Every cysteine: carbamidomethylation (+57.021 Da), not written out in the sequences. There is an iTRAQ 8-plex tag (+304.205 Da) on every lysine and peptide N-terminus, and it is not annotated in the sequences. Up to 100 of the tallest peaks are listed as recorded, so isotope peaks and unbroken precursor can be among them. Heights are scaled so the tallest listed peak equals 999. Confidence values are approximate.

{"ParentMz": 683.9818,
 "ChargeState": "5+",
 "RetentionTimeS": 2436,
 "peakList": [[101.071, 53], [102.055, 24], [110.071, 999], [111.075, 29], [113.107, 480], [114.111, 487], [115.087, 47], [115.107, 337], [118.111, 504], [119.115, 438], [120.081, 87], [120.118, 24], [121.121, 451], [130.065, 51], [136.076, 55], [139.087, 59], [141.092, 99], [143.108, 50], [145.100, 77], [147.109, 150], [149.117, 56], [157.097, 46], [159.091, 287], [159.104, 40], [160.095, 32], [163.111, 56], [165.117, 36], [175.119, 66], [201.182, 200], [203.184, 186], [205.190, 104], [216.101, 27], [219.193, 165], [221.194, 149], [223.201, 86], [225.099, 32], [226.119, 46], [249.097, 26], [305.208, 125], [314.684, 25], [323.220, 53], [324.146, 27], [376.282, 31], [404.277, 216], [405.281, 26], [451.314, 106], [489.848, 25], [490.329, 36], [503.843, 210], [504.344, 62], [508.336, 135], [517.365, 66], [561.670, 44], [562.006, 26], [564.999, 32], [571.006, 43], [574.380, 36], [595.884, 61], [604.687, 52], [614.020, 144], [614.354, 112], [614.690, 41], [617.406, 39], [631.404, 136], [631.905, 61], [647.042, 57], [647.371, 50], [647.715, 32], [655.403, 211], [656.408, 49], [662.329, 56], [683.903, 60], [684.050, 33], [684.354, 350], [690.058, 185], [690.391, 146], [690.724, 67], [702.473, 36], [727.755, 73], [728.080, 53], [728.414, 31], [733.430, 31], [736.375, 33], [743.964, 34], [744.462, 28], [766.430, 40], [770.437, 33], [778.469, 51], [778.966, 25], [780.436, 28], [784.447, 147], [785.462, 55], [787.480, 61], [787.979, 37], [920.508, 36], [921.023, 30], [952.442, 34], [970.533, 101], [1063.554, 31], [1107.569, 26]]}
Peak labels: y1 +K at 451.314, y2 +G at 508.336, y3 +F at 655.403, y4 +E at 784.447, y5 +W at 970.533, y6 +H at 1107.569, b1 +V at 404.277, b2 +I at 517.365, b3 +G at 574.380, b4++ +K at 503.843, b6++ +PS at 595.884, b7++ +A at 631.404, b9++ +PQ at 743.964, b10++ +S at 787.480, b11+++ +H at 571.006, b12++ +E at 920.508, b12+++ at 614.020, b13+++ +V at 647.042, b14+++ +E at 690.058, b15+++ +L at 727.755, b16+++ +Q at 770.437, y2-H2O at 490.329, y4-H2O at 766.430, b10-H2O++ at 778.469, a1 at 376.282, internal SH at 225.099, internal PQ at 226.119, internal HW at 324.146, Q immonium at 101.071, E immonium at 102.055, H immonium at 110.071, W immonium at 159.091, tag reporter at 113.107, tag reporter at 114.111, tag reporter at 115.107, tag reporter at 118.111, tag reporter at 119.115, tag reporter at 120.118, tag reporter at 121.121, H immonium iso1 at 111.075, W immonium iso1 at 160.095, b1 iso1 at 405.281, b4++ iso1 at 504.344, b12+++ iso1 at 614.354, b12+++ iso2 at 614.690, b7++ iso1 at 631.905, b13+++ iso1 at 647.371, y3 iso1 at 656.408, b14+++ iso1 at 690.391, b14+++ iso2 at 690.724, b9++ iso1 at 744.462, b10-H2O++ iso1 at 778.966, b10++ iso1 at 787.979
Potential peptides:
1. VIGKPSAPQSHEVELQHWEFGK (confidence 99%)
Theoretical neutral mass: 3414.8816 Da | Mass error: -2.6 ppm | Matched intensity: 69% | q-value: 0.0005 | Observed mass: 3414.873 Da | Order not shown by the fragments: P5-S6, P8-Q9

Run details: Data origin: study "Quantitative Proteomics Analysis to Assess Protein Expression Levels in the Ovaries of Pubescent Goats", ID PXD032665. Species of origin: Capra hircus. Sample conditions: strain: Anhui white goat; material: ovary; itraq mix: prepubertal and pubertal ovaries. Digest: trypsin. MS used: Q Exactive HF.